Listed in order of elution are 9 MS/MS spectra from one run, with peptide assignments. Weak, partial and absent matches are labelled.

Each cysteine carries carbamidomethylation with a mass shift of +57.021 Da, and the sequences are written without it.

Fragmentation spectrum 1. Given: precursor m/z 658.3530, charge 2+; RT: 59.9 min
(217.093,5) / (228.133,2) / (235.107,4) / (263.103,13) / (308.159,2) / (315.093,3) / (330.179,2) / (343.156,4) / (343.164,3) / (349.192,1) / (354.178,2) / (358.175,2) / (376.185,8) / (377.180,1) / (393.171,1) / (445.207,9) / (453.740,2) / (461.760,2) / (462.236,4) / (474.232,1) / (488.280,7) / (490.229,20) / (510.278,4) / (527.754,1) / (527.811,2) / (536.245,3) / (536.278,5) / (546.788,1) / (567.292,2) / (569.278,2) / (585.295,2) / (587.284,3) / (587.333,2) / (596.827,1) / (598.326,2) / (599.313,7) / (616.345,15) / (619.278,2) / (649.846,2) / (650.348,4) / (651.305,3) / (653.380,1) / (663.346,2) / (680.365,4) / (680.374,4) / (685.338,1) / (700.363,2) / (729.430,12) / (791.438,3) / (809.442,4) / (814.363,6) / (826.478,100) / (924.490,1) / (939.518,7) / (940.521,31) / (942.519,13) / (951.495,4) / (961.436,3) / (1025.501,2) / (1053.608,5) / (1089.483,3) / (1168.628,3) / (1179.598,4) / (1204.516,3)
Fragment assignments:
y(4): 488.28
y(5): 616.35
y(6): 729.43
y(7): 826.48
y(8): 940.52
y(9): 1053.61
y(10): 1168.63
b(2): 263.10
b(3): 376.19
b(4): 490.23
b(5): 587.28
b(6): 700.36
y(5)-NH3: 599.31
y(7)-NH3: 809.44
b(3)-H2O: 358.18
b(5)-H2O: 569.28
a(2): 235.11
a(4): 462.24
p-NH3(2+): 649.85
int(IN): 228.13
int(DIN): 343.16
int(PIQNN): 567.29
int(PIQNNI): 680.37
p-NH3(2+) M+1: 650.35
Top hit: FDINPIQNNIK
Estimated probability: 0.99
Close rivals: none close
PTMs: none
Molecular formula: C59H94N16O18
Explained intensity: 68%
Probable second peptide in the scan: IDQFYDM[Oxidation]IEK/2 at m/z 659.30, with y(4) 536.28, y(5) 651.31, y(6) 814.36, y(7) 961.44, y(9) 1204.52

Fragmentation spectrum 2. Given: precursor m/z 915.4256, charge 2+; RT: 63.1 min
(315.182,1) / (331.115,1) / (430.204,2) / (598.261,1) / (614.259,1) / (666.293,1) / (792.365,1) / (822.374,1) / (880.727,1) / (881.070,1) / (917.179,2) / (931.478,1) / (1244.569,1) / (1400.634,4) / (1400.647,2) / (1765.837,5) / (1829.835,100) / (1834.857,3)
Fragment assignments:
y(4): 598.26
y(11): 1400.63
b(2): 315.18
b(3): 430.20
p: 1829.84
Top hit: KWDPNM[Oxidation]APYIYMER
Estimated probability: 0.45
Close rivals: KWDPNMAPYIYM[Oxidation]ER 0.10; something else 0.45
The fragments leave the site open.

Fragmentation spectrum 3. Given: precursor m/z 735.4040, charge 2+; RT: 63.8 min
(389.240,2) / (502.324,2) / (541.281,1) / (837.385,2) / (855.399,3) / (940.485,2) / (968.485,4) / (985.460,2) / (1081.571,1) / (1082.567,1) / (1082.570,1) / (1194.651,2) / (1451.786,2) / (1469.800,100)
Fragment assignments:
y(3): 389.24
y(4): 502.32
b(7): 855.40
b(8): 968.49
b(9): 1081.57
b(9)(2+): 541.28
b(10): 1194.65
b(7)-H2O: 837.39
a(8): 940.49
p: 1469.80
b(9) M+1: 1082.57
b(9) M+1: 1082.57
Top hit: RSFEYATILLEK
Estimated probability: 0.90
Close rivals: none close
PTMs: none
Molecular formula: C68H108N16O20
Explained intensity: 96%

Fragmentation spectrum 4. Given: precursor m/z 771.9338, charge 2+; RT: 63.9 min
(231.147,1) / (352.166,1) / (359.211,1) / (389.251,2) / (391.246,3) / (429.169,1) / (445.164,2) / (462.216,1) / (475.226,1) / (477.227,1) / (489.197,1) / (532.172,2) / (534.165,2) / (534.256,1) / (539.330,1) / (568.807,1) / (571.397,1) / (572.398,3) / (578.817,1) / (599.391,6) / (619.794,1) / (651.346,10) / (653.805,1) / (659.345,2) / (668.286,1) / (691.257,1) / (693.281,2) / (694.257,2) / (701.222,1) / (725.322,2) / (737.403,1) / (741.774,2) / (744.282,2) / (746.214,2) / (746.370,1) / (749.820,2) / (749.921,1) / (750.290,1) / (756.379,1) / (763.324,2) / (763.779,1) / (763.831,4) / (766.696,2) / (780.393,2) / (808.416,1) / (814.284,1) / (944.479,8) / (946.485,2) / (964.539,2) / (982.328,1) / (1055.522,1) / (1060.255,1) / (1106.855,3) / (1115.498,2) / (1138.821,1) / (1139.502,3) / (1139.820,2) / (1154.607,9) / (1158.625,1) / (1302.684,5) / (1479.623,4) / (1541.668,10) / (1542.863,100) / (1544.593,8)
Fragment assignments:
y(4): 475.23
y(6): 659.35
y(7): 746.37
y(9): 944.48
y(11): 1154.61
y(12)(2+): 651.35
b(3): 389.25
b(5): 599.39
y(11)-H2O(2+): 568.81
a(5): 571.40
p: 1542.86
Top hit: KLFPIPTSALDANR
Estimated probability: 0.90
Close rivals: none close
PTMs: none
Molecular formula: C70H115N19O20
Explained intensity: 56%

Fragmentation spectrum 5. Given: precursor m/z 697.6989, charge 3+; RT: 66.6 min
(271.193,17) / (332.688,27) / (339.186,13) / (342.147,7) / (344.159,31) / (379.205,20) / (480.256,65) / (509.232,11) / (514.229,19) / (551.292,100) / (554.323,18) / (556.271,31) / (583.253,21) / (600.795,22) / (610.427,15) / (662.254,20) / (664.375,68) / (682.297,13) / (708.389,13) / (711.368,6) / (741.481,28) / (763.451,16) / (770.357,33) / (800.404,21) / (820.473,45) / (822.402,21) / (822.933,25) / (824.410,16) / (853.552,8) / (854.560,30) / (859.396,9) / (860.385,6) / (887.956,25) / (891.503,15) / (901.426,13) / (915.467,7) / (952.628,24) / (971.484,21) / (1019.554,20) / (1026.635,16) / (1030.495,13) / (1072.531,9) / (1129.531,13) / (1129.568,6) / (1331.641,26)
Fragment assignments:
y(4): 480.26
y(5): 551.29
y(6): 664.38
y(6)(2+): 332.69
y(7): 763.45
y(8): 820.47
y(9): 891.50
y(11): 1019.55
b(11): 971.48
b(12): 1072.53
b(13): 1129.53
y(20)-NH3(2+): 887.96
b(7)-H2O: 711.37
Top hit: EGIISQTGAGGTGAAGVIAAAYR
Estimated probability: 0.90
Close rivals: none close
PTMs: none
Molecular formula: C89H147N27O31
Explained intensity: 43%

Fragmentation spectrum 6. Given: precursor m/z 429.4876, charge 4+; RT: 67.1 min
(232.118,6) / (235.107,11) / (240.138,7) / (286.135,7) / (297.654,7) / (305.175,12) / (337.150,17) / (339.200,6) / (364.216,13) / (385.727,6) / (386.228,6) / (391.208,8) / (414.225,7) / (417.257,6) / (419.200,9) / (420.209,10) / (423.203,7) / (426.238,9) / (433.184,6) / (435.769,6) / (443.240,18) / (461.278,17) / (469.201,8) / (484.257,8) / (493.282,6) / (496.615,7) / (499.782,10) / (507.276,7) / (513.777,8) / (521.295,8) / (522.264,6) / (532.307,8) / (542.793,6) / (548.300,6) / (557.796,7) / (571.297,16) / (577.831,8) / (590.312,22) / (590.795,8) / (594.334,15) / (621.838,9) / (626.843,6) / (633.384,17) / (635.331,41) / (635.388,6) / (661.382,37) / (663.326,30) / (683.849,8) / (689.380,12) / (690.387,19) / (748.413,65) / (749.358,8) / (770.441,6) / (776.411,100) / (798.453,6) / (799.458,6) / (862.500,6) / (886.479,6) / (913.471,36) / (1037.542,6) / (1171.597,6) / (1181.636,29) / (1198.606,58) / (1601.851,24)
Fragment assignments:
y(5): 461.28
y(6): 590.31
y(7): 689.38
y(14): 1601.85
b(6): 776.41
b(8)(2+): 513.78
y(12)-H2O(2+): 661.38
a(6): 748.41
int(FRPF): 548.30
Top hit: IDFRPFIHVEGVSAK
Estimated probability: 0.90
Close rivals: none close
PTMs: none
Molecular formula: C80H123N21O21
Explained intensity: 32%

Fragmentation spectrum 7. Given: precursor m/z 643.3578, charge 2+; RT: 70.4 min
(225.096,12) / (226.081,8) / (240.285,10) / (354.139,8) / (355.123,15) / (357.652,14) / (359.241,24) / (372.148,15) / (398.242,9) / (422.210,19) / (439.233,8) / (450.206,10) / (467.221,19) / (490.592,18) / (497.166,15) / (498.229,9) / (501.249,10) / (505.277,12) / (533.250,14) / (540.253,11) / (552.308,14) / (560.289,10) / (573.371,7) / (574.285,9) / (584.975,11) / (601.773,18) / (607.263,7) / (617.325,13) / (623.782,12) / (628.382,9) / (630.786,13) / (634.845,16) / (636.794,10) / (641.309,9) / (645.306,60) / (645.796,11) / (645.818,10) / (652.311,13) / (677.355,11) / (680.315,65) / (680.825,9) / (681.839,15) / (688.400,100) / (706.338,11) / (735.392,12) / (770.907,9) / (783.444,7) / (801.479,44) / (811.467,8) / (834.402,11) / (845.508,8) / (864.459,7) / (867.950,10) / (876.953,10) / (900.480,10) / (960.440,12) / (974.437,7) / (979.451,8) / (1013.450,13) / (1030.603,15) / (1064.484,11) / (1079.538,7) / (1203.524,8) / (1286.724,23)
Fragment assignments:
y(3): 359.24
y(5): 573.37
y(6): 688.40
y(7): 801.48
b(3): 372.15
b(3)-H2O: 354.14
b(3)-NH3: 355.12
b(4)-H2O: 467.22
p-NH3(2+): 634.85
Top hit: EQNLIDTLAIR
Estimated probability: 0.99
Close rivals: none close
PTMs: none
Molecular formula: C55H96N16O19
Explained intensity: 26%

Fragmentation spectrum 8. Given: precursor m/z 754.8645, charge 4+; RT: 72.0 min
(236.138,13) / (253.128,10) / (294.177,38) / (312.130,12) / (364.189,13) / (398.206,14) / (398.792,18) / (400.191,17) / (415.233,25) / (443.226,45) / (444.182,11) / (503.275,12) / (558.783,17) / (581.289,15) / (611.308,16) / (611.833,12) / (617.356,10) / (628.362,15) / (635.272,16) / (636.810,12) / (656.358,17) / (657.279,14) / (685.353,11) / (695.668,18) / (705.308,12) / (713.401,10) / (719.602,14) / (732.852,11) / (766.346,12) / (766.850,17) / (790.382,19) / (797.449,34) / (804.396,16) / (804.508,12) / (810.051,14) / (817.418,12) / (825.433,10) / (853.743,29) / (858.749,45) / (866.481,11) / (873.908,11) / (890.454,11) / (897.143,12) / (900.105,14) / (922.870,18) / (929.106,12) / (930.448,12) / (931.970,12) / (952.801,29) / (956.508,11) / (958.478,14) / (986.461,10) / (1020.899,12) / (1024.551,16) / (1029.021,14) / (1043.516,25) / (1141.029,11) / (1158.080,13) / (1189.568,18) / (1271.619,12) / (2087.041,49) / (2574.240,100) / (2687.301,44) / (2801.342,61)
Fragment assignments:
y(2): 294.18
y(13)(2+): 766.35
y(18)(3+): 695.67
y(22): 2574.24
y(22)(3+): 858.75
y(23): 2687.30
y(24): 2801.34
b(5): 443.23
b(8): 817.42
b(12): 1271.62
b(4)-H2O: 312.13
y(13)(2+) M+1: 766.85
Top hit: GSANIFNLDPNKLTPEHQGDPQFSDFK
Estimated probability: 0.90
Close rivals: none close
PTMs: none
Molecular formula: C134H198N36O44
Explained intensity: 34%

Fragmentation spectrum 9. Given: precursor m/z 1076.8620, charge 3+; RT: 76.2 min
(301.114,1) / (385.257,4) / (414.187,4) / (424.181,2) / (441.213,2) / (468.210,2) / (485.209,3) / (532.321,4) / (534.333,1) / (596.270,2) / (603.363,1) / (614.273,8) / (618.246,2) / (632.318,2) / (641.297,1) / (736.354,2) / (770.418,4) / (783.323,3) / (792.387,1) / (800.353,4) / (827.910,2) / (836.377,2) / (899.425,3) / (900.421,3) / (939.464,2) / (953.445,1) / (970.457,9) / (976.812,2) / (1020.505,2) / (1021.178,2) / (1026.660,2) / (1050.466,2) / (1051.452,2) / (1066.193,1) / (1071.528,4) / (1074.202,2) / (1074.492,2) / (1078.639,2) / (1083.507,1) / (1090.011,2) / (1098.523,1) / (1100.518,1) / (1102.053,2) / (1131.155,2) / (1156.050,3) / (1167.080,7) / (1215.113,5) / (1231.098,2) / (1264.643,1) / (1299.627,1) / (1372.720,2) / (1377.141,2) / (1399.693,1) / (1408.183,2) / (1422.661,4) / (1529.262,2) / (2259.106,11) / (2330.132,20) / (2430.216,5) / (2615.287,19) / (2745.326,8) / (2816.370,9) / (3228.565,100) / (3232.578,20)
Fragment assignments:
y(3): 385.26
y(4): 532.32
y(5): 603.36
y(11)(2+): 632.32
y(20): 2259.11
y(21): 2330.13
y(22)(2+): 1215.11
y(23): 2615.29
y(25)(2+): 1408.18
y(27)(2+): 1529.26
b(3): 301.11
b(6): 614.27
b(7): 800.35
b(8): 899.43
b(9): 970.46
b(20)(2+): 1098.52
b(26)(2+): 1422.66
y(23)-NH3(2+): 1299.63
y(25)-NH3(2+): 1399.69
b(5)-NH3: 468.21
b(6)-H2O: 596.27
b(7)-NH3: 783.32
b(9)-NH3: 953.45
b(20)-NH3(2+): 1090.01
p: 3228.57
b(8) M+1: 900.42
Top hit: NGEIAEWVAGGNLYTDKFTENSQTAFPLR
Estimated probability: 0.90
Close rivals: none close
PTMs: none
Molecular formula: C144H214N38O47
Explained intensity: 65%

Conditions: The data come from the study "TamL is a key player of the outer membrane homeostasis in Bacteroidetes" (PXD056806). The sample derives from Flavobacterium johnsoniae. Experimental condition: medium: CYE medium. Proteins were cut into peptides with trypsin. Spectra were acquired on timsTOF Pro.